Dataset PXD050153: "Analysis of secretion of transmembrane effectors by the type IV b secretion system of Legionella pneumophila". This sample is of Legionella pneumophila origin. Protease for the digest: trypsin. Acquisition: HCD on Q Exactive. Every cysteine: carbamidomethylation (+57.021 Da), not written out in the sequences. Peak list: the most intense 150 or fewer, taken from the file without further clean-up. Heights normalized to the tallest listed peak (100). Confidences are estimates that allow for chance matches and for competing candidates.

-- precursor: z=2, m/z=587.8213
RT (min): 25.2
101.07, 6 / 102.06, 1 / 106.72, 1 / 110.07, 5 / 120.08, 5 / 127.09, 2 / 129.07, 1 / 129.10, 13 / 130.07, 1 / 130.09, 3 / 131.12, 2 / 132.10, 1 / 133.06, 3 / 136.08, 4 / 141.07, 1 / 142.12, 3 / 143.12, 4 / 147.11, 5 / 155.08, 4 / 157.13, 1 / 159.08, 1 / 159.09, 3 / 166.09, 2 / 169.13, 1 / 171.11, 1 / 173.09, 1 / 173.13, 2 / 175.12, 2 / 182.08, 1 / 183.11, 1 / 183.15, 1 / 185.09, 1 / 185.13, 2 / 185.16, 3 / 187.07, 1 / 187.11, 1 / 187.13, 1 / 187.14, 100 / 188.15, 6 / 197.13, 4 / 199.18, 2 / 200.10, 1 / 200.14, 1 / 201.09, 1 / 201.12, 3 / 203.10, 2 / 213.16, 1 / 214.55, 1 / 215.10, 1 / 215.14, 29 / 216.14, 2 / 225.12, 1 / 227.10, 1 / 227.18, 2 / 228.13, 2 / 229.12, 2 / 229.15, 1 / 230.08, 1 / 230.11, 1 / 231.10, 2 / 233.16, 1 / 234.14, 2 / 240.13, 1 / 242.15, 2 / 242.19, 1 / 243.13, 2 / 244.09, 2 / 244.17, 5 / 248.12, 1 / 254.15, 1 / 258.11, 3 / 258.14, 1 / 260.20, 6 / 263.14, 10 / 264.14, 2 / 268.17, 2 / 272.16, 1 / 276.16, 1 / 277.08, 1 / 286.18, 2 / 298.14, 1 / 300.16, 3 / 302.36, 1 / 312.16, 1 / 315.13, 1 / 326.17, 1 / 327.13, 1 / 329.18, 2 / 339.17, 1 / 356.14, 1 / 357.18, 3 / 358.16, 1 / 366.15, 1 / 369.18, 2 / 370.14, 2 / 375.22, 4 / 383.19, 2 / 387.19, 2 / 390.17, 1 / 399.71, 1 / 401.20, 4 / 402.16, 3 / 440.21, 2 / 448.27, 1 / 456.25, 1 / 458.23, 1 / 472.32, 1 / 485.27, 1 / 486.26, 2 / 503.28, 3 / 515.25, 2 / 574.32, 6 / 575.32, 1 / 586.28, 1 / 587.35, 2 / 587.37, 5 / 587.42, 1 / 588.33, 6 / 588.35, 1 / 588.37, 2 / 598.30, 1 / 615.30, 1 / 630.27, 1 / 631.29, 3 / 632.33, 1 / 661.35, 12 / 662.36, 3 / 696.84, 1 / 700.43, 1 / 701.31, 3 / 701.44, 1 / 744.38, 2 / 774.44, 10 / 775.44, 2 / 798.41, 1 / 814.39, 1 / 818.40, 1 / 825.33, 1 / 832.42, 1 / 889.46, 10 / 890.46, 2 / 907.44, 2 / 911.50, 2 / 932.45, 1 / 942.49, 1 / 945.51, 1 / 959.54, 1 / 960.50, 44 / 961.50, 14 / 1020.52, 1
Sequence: TIADLSAQDLK - 99%
Elemental formula: C50H87N13O19; Monoisotopic mass: 1173.6241 Da; Share of listed intensity explained: 65%; Bond coverage: 9 of 10; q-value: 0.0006; Protein: NAD-dependent ubiquitin ligase (JBJ86_15575, A0AAN5PKN9); Position in protein: 100-110; Stretches of unproven order: T1-I2
Explained peaks:
mz,ion
147.11,y1
260.20,y2
375.22,y3
503.28,y4
574.32,y5
661.35,y6
774.44,y7
889.46,y8
960.50,y9
215.14,b2
286.18,b3
401.20,b4
129.10,y1-H2O
130.09,y1-NH3
242.19,y2-H2O
485.27,y4-H2O
486.26,y4-NH3
942.49,y9-H2O
197.13,b2-H2O
268.17,b3-H2O
383.19,b4-H2O
187.14,a2
141.07,internal SA-H2O
157.13,internal IA-CO
159.08,internal SA
173.13,internal LS-CO
183.11,internal LS-H2O
185.13,internal IA
187.07,internal AD
200.10,internal AQ
201.12,internal LS
229.12,internal DL
244.09,internal QD
254.15,internal LSA-H2O
272.16,internal LSA
300.16,internal IAD
315.13,internal AQD
357.18,internal QDL
387.19,internal ADLS
402.16,internal SAQD
101.07,imm. Q
188.15,a2 13C
216.14,b2 13C
575.32,y5 13C
662.36,y6 13C
775.44,y7 13C
890.46,y8 13C
961.50,y9 13C